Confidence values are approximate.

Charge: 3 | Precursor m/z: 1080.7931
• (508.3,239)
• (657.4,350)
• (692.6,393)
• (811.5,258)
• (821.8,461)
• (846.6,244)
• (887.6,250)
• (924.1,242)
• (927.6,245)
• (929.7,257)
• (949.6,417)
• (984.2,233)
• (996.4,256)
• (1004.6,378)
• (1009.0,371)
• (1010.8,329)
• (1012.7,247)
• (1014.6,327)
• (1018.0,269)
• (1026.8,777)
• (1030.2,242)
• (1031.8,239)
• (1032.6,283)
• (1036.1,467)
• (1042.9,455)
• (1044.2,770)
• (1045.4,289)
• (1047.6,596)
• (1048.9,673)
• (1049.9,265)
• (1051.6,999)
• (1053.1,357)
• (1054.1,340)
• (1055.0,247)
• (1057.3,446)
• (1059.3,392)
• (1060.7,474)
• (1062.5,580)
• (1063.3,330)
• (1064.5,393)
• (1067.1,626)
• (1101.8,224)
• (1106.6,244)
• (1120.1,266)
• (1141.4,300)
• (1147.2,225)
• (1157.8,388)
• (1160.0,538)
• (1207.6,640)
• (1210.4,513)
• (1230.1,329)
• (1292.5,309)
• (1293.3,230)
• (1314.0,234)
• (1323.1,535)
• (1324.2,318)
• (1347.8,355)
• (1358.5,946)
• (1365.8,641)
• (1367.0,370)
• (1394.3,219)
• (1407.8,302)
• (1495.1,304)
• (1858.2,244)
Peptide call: EPEVAAGQM(+15.99)N(+0.98)GKDETTAEGTEEQEVDDTSR
Certainty: 0.75
Ion assignments:
* 692.6 = y6
* 821.8 = y7
* 949.6 = y8
* 1207.6 = y10
* 1365.8 = y12
* 1230.1 = y22^2
* 1358.5 = y25^2
* 1101.8 = b11
* 1314.0 = y24-18^2
* 508.3 = b5-18
* 1367.0 = y12+i

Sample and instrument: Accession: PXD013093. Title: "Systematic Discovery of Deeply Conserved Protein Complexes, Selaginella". In terms of species, the sample is from Selaginella moellendorffii. The sample: run type: fraction series; material: green tissue; extract: native protein extract, size exclusion chromatography; fraction: SEC fraction 06. Proteolysis: trypsin. The measurements were made on Orbitrap Fusion Lumos. Expect fragment mass errors of up to 0.5 m/z.